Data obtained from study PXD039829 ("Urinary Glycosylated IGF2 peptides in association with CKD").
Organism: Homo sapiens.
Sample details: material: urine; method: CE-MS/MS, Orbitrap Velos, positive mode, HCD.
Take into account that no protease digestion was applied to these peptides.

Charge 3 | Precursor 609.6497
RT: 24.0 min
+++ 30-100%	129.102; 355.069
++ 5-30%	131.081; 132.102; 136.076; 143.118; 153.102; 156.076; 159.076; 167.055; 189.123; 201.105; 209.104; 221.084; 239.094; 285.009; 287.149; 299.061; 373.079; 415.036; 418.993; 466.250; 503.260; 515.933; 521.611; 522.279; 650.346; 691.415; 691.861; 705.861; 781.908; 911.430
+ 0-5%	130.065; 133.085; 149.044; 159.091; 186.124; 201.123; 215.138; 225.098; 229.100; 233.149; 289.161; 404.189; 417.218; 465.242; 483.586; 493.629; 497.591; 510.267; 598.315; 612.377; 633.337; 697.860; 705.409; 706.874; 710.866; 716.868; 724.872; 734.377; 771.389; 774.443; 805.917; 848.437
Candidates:
#1 FRYNSKDRKSQPMGL [90%]
Calculated mass: 1825.9257 Da
Precursor mass error: +0.8 ppm
Bonds covered: 5 of 14
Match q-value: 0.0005
Organism: Homo sapiens
Precursor neutral mass: 1825.927 Da
Residues whose order the peaks leave open: F1-D7, R8-K9, S10-Q11, P12-M13
Labelled peaks: 132.102 y1, 136.076 Y immonium, 189.123 y2, 287.149 b2-NH3, 417.218 y4, 598.315 b9²⁺, 705.861 b11²⁺, 848.437 b14²⁺, 911.430 b7